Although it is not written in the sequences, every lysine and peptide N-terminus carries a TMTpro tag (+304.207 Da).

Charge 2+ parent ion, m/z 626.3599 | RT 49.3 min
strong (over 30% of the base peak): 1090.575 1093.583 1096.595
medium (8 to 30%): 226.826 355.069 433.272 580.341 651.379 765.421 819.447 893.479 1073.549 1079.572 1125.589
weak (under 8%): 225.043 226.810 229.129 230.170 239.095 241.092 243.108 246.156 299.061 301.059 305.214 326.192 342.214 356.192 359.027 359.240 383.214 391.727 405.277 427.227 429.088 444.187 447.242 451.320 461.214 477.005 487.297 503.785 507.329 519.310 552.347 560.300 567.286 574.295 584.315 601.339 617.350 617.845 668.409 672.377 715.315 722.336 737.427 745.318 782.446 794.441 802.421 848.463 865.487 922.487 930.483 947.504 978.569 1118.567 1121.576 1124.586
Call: QFANQLAR
Probability correct: 99%
Mods: only the fixed ones | Elemental formula: C49[13C]7H91N15[15N]2O15 | Monoisotopic mass: 1250.7056 Da | Share of listed intensity explained: 25% | Bond coverage: 6 of 7 | From protein: peptidylprolyl isomerase (ppiC, Q6MRQ6) | Residues: 47-54 | Protein's organism: Bdellovibrio bacteriovorus
Fragment matches: 229.129 y2-NH3, 246.156 y2, 305.214 tag ion, 342.214 y3-NH3, 356.192 internal NQL, 359.240 y3, 405.277 a1, 427.227 internal ANQL, 433.272 b1, 461.214 internal FANQ, 487.297 y4, 552.347 a2, 580.341 b2, 584.315 y5-NH3, 601.339 y5, 617.350 parent-H2O++, 617.845 parent-NH3++, 651.379 b3, 672.377 y6, 737.427 a4, 765.421 b4, 802.421 y7-NH3, 819.447 y7, 865.487 a5, 893.479 b5

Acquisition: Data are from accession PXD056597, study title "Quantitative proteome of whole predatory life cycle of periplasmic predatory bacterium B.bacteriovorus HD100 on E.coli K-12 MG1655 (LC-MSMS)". The sample was obtained from Bdellovibrio bacteriovorus HD100. Experimental condition: strain: HD100 and K-12 MG1655; material: cell pellet; genotype: wild type; medium: Ca/HEPES buffer. Digestion was done with trypsin. Measurements were performed with Orbitrap Fusion Lumos as the instrument.